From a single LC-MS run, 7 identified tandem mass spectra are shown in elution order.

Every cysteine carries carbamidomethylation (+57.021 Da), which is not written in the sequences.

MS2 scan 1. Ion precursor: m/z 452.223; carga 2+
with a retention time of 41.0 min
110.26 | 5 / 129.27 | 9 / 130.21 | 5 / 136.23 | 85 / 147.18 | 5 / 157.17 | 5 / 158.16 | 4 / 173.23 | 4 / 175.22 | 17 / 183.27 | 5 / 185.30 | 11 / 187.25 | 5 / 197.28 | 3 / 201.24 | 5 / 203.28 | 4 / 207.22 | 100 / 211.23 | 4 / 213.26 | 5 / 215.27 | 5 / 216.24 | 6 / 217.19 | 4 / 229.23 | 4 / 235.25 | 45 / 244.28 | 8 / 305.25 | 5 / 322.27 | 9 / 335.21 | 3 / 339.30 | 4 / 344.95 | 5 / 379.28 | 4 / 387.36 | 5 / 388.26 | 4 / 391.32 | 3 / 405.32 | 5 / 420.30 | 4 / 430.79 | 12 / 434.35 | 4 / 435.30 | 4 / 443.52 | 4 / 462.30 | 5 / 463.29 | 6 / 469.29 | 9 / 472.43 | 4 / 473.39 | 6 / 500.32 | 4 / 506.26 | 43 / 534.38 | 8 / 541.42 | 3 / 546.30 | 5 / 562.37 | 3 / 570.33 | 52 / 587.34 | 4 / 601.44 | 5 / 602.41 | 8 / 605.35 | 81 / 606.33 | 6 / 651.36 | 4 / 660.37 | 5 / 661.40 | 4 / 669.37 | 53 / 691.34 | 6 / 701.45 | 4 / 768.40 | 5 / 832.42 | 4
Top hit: AYVTM[Oxidation]FR (0.99)
Calculated monoisotopic mass: 902.4320 Da
Backbone bonds with an ion: 6 of 6
Order taken from the database: none
Ion assignments:
m/z 136.23: Y immonium
m/z 157.17: y1-H2O
m/z 175.22: y1
m/z 207.22: a2
m/z 235.25: b2
m/z 305.25: y2-NH3
m/z 322.27: y2
m/z 435.30: b4
m/z 469.29: y3
m/z 570.33: y4
m/z 651.36: y5-H2O
m/z 669.37: y5
m/z 832.42: y6

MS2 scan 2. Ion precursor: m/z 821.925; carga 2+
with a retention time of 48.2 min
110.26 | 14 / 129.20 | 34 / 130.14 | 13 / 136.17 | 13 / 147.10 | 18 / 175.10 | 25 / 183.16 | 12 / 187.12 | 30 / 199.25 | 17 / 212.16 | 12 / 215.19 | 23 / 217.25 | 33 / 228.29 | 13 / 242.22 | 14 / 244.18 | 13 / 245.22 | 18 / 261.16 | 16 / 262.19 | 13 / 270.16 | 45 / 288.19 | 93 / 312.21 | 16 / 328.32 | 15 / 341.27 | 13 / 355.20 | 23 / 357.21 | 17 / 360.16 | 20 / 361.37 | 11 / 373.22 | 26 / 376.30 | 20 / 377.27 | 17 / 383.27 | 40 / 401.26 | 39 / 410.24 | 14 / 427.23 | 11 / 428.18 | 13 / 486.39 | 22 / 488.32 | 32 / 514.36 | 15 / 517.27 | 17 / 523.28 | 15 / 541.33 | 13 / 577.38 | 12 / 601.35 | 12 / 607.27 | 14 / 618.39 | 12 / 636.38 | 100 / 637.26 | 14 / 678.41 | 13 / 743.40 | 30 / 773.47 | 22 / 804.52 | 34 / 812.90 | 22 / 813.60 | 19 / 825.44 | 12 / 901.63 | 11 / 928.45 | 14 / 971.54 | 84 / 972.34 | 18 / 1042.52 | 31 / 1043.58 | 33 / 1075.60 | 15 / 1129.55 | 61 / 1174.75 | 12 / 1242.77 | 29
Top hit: ADTLLSAPTHPYTQK (0.99)
Calculated monoisotopic mass: 1641.8362 Da
Backbone bonds with an ion: 10 of 14
Order taken from the database: A1-D2, P8-T9, P11-Y12, T13-Q14
Ion assignments:
m/z 110.26: H immonium
m/z 129.20: y1-H2O
m/z 136.17: Y immonium
m/z 147.10: y1
m/z 187.12: b2
m/z 270.16: b3-H2O
m/z 288.19: b3
m/z 373.22: a4
m/z 376.30: y3
m/z 383.27: b4-H2O
m/z 401.26: b4
m/z 486.39: y8²⁺ or a5
m/z 514.36: b5
m/z 601.35: b6
m/z 618.39: y5-H2O
m/z 636.38: y5
m/z 637.26: y5 M+1
m/z 678.41: y12²⁺
m/z 773.47: y6
m/z 812.90: parent-H2O²⁺
m/z 971.54: y8
m/z 1042.52: y9
m/z 1129.55: y10
m/z 1242.77: y11

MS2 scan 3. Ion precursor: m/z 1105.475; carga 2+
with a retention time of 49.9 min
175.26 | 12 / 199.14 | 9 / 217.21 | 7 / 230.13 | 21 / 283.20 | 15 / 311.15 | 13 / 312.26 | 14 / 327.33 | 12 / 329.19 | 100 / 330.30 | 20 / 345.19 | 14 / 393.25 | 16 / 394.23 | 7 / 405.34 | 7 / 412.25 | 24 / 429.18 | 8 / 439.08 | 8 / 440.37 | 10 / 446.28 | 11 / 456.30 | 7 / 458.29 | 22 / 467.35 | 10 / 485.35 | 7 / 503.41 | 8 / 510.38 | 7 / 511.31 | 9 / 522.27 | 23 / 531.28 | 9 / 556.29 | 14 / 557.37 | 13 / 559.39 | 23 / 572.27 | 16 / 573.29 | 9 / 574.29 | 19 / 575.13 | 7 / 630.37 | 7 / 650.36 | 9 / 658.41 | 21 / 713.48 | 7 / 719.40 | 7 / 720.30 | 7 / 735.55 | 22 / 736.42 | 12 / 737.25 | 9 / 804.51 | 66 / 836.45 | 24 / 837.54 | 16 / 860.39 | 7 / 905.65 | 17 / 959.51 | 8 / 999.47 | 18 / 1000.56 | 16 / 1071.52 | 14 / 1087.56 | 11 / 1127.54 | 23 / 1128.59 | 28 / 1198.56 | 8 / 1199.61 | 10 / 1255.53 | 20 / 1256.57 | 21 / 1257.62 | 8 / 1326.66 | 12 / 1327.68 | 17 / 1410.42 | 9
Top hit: DTQTGAYM[Oxidation]AGAGAYTYNEPGR (0.99)
Calculated monoisotopic mass: 2208.9382 Da
Backbone bonds with an ion: 15 of 20
Order taken from the database: D1-T2, Y7-M8, G12-A13, T15-Y16, P19-G20
Ion assignments:
m/z 175.26: y1
m/z 199.14: b2-H2O
m/z 217.21: b2
m/z 311.15: y3-H2O
m/z 312.26: y3-NH3
m/z 329.19: y3
m/z 345.19: b3
m/z 429.18: b4-NH3
m/z 446.28: b4
m/z 458.29: y4
m/z 485.35: b5-H2O
m/z 503.41: b5
m/z 556.29: b6-H2O
m/z 572.27: y5
m/z 574.29: b6
m/z 575.13: b6 M+1
m/z 719.40: b7-H2O
m/z 836.45: y7
m/z 837.54: y7 M+1
m/z 999.47: y8
m/z 1127.54: y10
m/z 1198.56: y11
m/z 1255.53: y12
m/z 1326.66: y13

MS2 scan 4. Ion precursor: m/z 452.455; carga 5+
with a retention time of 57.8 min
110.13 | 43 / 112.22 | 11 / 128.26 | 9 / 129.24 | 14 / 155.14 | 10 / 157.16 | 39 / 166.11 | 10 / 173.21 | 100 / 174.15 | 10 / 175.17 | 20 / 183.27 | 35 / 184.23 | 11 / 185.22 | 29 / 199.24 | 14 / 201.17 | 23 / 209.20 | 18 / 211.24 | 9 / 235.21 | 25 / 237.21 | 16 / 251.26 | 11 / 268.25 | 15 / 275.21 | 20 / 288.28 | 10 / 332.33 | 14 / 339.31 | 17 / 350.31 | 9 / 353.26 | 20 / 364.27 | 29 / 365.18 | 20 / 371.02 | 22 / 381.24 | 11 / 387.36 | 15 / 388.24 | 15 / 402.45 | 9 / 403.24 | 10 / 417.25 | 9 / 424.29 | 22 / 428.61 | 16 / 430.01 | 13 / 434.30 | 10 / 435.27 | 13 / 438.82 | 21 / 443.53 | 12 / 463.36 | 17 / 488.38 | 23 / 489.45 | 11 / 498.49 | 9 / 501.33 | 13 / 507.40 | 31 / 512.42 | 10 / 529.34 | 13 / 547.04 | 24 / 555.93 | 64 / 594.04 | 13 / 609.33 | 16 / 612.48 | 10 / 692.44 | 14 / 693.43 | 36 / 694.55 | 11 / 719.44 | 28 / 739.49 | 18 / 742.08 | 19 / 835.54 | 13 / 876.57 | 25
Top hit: TVLIHVLGSDIPHHNHTVLR (0.99)
Calculated monoisotopic mass: 2257.2444 Da
Backbone bonds with an ion: 11 of 19
Order taken from the database: T1-V2, L3-V6, G8-D10, P12-H13, N15-H16
Ion assignments:
m/z 110.13: H immonium
m/z 157.16: y1-H2O
m/z 173.21: a2
m/z 175.17: y1
m/z 201.17: b2
m/z 288.28: y2
m/z 332.33: b6²⁺
m/z 387.36: y3
m/z 438.82: y7²⁺
m/z 488.38: y4
m/z 507.40: y8²⁺ or b14³⁺
m/z 555.93: y9²⁺
m/z 612.48: y10²⁺
m/z 739.49: y6
m/z 742.08: y13²⁺
m/z 876.57: y7

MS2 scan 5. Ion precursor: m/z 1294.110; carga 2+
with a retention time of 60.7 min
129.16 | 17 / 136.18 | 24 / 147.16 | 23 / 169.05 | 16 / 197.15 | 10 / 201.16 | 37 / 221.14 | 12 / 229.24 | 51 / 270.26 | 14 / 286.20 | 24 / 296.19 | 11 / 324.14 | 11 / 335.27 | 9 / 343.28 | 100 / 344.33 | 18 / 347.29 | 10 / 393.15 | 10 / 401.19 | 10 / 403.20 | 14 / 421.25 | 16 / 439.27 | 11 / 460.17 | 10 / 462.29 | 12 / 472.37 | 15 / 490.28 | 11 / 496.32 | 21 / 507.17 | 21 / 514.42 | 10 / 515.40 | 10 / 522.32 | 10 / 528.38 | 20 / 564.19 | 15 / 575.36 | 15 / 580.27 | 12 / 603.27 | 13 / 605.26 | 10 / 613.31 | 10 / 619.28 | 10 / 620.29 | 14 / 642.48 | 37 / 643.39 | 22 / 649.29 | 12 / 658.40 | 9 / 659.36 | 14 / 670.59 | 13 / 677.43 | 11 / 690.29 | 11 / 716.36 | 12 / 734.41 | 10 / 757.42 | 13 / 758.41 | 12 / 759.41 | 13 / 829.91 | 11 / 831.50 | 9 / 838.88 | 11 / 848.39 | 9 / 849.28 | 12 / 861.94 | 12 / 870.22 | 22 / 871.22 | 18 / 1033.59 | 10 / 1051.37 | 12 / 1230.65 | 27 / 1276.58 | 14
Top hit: EVIDGYGNPATFYQM[Oxidation]QDNGKPVK (0.90)
Calculated monoisotopic mass: 2586.2061 Da
Backbone bonds with an ion: 10 of 22
Order taken from the database: E1-V2, I3-G5, P9-Q16, G19-K20, P21-V22
Ion assignments:
m/z 129.16: y1-H2O
m/z 136.18: Y immonium
m/z 147.16: y1
m/z 201.16: a2
m/z 229.24: b2
m/z 324.14: b3-H2O
m/z 343.28: y3
m/z 439.27: b4-H2O
m/z 496.32: b5-H2O
m/z 514.42: b5
m/z 528.38: y5
m/z 642.48: y6
m/z 649.29: a6
m/z 659.36: b6-H2O
m/z 677.43: b6
m/z 716.36: b7-H2O
m/z 734.41: b7
m/z 757.42: y7
m/z 848.39: b8

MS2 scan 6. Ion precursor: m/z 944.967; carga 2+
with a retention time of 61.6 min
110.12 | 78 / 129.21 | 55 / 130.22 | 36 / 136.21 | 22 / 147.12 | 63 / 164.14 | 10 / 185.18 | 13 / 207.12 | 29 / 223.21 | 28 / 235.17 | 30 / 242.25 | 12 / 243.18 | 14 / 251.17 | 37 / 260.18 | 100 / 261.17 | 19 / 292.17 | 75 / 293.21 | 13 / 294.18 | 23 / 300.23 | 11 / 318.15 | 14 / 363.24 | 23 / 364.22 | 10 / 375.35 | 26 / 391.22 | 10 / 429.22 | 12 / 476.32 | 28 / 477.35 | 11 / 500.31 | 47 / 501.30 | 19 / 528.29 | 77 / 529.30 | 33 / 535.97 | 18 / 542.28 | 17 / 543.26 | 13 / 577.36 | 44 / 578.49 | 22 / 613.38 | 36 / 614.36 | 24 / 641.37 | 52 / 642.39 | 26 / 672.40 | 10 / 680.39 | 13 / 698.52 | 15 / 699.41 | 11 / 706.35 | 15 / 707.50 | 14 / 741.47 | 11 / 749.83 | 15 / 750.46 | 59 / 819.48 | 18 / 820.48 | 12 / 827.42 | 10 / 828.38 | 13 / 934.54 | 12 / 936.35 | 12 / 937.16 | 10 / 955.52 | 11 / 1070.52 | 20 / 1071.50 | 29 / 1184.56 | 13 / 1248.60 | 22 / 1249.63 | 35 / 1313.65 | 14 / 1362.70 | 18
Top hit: AYGVHLGQEDLETTDLK (0.99)
Calculated monoisotopic mass: 1887.9214 Da
Backbone bonds with an ion: 13 of 16
Order taken from the database: A1-Y2, G7-E9
Ion assignments:
m/z 110.12: H immonium
m/z 129.21: y1-H2O
m/z 136.21: Y immonium
m/z 147.12: y1
m/z 207.12: a2
m/z 235.17: b2
m/z 242.25: y2-H2O
m/z 243.18: y2-NH3
m/z 260.18: y2
m/z 292.17: b3
m/z 363.24: a4
m/z 375.35: y3
m/z 391.22: b4
m/z 476.32: y4
m/z 477.35: y4 M+1
m/z 500.31: a5
m/z 528.29: b5
m/z 529.30: b5 M+1
m/z 535.97: b10²⁺
m/z 577.36: y5
m/z 578.49: y5 M+1
m/z 613.38: a6
m/z 641.37: b6
m/z 642.39: b6 M+1
m/z 680.39: b7-H2O
m/z 698.52: b7 or b13-H2O²⁺
m/z 706.35: y6
m/z 819.48: y7
m/z 820.48: y7 M+1
m/z 934.54: y8
m/z 955.52: b9
m/z 1070.52: b10
m/z 1248.60: y11

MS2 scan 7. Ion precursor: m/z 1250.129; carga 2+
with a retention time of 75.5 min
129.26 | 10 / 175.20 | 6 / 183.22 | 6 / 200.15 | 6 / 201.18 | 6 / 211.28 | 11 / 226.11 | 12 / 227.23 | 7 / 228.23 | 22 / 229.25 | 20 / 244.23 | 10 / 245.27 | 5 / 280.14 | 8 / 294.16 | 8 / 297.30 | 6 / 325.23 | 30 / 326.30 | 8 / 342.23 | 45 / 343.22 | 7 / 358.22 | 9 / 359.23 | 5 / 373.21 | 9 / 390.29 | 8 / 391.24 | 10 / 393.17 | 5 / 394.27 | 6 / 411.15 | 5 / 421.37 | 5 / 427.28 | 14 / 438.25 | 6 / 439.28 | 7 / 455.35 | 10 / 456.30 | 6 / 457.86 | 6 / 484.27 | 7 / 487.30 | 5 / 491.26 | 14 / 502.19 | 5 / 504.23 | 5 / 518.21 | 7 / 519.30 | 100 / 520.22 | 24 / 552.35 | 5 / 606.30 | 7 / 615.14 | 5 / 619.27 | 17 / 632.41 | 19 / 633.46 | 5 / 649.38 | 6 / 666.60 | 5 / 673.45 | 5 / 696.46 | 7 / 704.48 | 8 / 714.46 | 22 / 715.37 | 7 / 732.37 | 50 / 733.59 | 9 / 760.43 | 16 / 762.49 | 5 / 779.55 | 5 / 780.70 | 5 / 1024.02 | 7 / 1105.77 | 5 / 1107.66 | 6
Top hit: INNLPLNPM[Oxidation]IEQATNTLSESQR (0.90)
Calculated monoisotopic mass: 2498.2435 Da
Backbone bonds with an ion: 9 of 21
Order taken from the database: I1-N2, L6-N7, P8-L17, S20-Q21
Ion assignments:
m/z 175.20: y1
m/z 200.15: a2
m/z 211.28: b2-NH3
m/z 228.23: b2
m/z 325.23: b3-NH3
m/z 342.23: b3
m/z 373.21: y3-NH3
m/z 390.29: y3
m/z 427.28: a4
m/z 438.25: b4-NH3
m/z 455.35: b4
m/z 502.19: y4-NH3
m/z 519.30: y4
m/z 520.22: y4 M+1
m/z 552.35: b5
m/z 606.30: y5
m/z 762.49: b7-NH3
m/z 779.55: b7

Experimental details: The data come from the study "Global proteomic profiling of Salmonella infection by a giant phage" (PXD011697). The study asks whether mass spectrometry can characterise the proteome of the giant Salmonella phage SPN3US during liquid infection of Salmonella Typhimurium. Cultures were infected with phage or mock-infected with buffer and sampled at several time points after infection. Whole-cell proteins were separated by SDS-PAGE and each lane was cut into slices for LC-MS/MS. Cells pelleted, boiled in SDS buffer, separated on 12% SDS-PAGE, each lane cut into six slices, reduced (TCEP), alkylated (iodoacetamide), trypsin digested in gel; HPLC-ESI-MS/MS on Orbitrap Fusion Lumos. Recorded for this sample: organism: Salmonella enterica serovar Typhimurium; material: cells; medium: M9CA medium with glucose. The digestion used trypsin. Instrument: Orbitrap Fusion Lumos. MS2 resolution: low (0.5 m/z tolerance).